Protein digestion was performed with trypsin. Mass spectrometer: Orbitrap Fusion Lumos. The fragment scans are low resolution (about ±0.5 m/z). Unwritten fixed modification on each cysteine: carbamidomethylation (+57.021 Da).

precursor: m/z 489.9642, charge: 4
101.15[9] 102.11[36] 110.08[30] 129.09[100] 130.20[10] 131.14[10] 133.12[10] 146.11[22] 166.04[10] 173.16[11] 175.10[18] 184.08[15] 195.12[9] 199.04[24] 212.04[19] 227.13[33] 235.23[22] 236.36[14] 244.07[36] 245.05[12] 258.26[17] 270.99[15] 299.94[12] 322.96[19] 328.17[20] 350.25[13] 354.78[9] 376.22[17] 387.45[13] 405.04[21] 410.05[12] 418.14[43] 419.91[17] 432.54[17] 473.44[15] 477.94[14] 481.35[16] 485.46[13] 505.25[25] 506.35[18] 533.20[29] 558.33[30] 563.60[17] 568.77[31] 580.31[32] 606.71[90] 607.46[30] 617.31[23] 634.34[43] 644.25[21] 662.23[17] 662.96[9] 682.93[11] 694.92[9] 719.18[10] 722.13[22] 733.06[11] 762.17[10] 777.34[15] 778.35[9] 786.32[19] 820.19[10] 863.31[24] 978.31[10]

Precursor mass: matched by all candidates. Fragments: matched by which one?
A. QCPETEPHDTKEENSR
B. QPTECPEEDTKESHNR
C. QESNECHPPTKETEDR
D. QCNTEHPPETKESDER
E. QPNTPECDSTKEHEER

Final answer: A, QCPETEPHDTKEENSR. Matched ions (b and y): 16 for A, 2 for B, 4 for C, 7 for D and 4 for E.

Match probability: 99%
Fragment ions: a1 (101.15) | imm(H) (110.08) | y1 (175.10) | y3 (376.22) | y10(3+) (405.04) | y4 (505.25) | y9(2+) (558.33) | y10(2+) (606.71) | y5-NH3 (617.31) | y5 (634.34) | b11(2+) or y11-H2O(2+) (662.23) | y12(2+) (722.13) | y13(2+) (786.32) | y7 (863.31) | y8 (978.31)